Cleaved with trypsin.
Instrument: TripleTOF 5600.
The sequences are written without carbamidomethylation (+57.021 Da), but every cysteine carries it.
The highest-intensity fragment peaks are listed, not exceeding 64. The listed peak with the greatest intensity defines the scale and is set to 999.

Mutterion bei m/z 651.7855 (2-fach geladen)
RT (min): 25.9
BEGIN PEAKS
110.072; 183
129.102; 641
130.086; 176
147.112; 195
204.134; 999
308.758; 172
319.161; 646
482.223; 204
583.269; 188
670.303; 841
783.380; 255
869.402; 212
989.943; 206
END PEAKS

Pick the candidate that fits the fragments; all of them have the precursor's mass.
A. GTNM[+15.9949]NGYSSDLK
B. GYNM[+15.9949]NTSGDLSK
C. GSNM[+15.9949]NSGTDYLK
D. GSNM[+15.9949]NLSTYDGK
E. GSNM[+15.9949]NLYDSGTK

Which one? D, GSNM[+15.9949]NLSTYDGK. The counts of b and y ions that match are 1 for A, 1 for B, 2 for C, 7 for D and 3 for E.

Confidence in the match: near certain
Interpreted peaks:
- 129.10: y(1)-H2O
- 130.09: y(1)-NH3
- 147.11: y(1)
- 204.13: y(2)
- 319.16: y(3)
- 482.22: y(4)
- 583.27: y(5)
- 670.30: y(6)
- 783.38: y(7)